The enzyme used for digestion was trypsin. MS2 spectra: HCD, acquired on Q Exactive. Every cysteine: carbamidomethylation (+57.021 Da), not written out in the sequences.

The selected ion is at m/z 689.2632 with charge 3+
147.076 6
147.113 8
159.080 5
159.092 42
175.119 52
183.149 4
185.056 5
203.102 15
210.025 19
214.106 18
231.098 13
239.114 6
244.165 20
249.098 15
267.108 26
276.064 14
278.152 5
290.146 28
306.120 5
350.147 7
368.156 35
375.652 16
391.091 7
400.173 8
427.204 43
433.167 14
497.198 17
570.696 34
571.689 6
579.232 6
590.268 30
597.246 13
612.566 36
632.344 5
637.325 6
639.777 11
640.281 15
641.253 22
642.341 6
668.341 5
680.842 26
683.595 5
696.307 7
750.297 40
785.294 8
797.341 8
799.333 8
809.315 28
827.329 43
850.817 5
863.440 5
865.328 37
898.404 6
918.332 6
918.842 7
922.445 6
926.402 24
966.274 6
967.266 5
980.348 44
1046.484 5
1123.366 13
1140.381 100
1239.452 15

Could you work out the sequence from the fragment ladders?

The precursor at m/z 689.2632, charge 3+, has a neutral mass of 2064.768 Da.

With water plus a proton (19.018) as the starting point, the y ladder from the C-terminus reads:
y1 175.119: +156.101 = R
y2 290.146: +115.027 = D
y3 427.204: +137.058 = H
y4 590.268: +163.064 = Y
y5 750.297: +160.029 = C(+57.02)
y6 865.328: +115.031 = D
y7 980.348: +115.020 = D
y8 1140.381: +160.033 = C(+57.02)
y9 1239.452: +99.071 = V
Remainder from the last y ion to MH+: 826.32 = unidentified residues

b series | from N-terminus | start H+ (1.007):
b2 231.098: +230.091 = a gap (could be E + T, or M + V, in either order)
b3 368.156: +137.058 = H
b4 497.198: +129.042 = E
b6 641.253: +144.055 = a gap (could be G + S, in either order)
b7 827.329: +186.076 = W
b8 926.402: +99.073 = V

What the steps support is [230.091]HE[144.055]WVCDDCYHDR; they leave the rest open.

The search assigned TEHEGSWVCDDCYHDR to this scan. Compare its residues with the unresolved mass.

TE weighs 230.090, for the gap of 230.091.
GS weighs 144.053, for the gap of 144.055.
Calculated mass 2064.769 Da; observed 2064.768 Da.

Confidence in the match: 0.99
Assigned peaks:
  159.09 imm(W)
  175.12 y1
  203.10 a2
  214.11 y3^2
  231.10 b2
  239.11 int EH-CO
  249.10 int EH-H2O
  267.11 int EH
  276.06 int CD
  290.15 y2
  350.15 b3-H2O
  368.16 b3
  375.65 y5^2
  391.09 int CDD
  427.20 y3
  433.17 y6^2
  497.20 b4
  570.70 y8^2
  590.27 y4
  612.57 y14^3
  641.25 b6
  683.60 parent-NH3^3
  750.30 y5
  785.29 y12^2
  799.33 a7
  809.32 b7-H2O
  827.33 b7
  865.33 y6
  898.40 a8
  926.40 b8
  980.35 y7
  1123.37 y8-NH3
  1140.38 y8
  1239.45 y9